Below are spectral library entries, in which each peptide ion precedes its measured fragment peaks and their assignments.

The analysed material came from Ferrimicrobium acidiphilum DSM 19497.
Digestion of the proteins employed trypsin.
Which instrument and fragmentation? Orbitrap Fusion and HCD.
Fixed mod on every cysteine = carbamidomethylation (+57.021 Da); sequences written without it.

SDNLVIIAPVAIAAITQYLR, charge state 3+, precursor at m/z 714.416
157.134 44 IA-CO internal
169.134 62 PV-CO internal
175.119 115 y1
185.127 43 IA internal
197.129 86 PV internal
199.181 47 II-CO internal
213.159 62 LV internal
227.175 77 II internal
268.166 165 APV internal
282.181 42 IAP internal
288.204 85 y2
289.116 62 a3
298.215 39 IIA internal
317.110 397 b3
326.244 97 LVI internal
327.202 85 NLV internal
339.204 98 APVA internal
381.250 135 IAPV internal
402.199 224 a4
424.293 57
430.194 533 b4
440.290 46 NLVI internal
451.267 152 y3
452.285 208 PVAIA internal
462.267 52
484.239 114
501.267 107 a5
511.255 65 b5-H2O
512.239 157 b5-NH3
523.326 168 PVAIAA internal
529.263 505 b5
547.319 83
565.373 160
579.327 296 y4
594.367 96
604.365 46
614.351 41 a6
625.326 71 b6-NH3
636.411 129
642.348 232 b6
658.391 277 y12++
678.456 62
680.375 945 y5
693.911 158 y13++
707.447 109
738.409 46 b7-NH3
749.491 137
755.432 122 b7
793.460 704 y6
809.445 71 b8-NH3
820.532 115
826.467 240 b8
848.562 52
864.496 999 y7
918.515 38 y8-NH3
923.530 37 b9
935.533 968 y8
1022.592 44 b10
1048.619 392 y9
1093.628 156 b11
1119.655 399 y10
1218.717 105 y11
1315.776 464 y12
1386.807 117 y13
Est. probability: 99%

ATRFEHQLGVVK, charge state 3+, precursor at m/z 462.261
129.102 406 y1-H2O
130.086 208 y1-NH3
140.845 127
147.112 200 y1
173.401 665
224.736 180
328.204 196
357.692 184
359.027 251
371.685 289 b6++
380.201 214
407.403 203
429.091 518
435.716 432 b7++
441.246 173
456.264 183 precursor-H2O+++
456.584 250 precursor-NH3+++
456.919 335 precursor-NH3+++ 13C
520.769 999 b9++
570.303 262 b10++
570.799 278 b10++ 13C
605.304 250 b5
643.420 266 y6
742.362 205 b6
Est. probability: 99%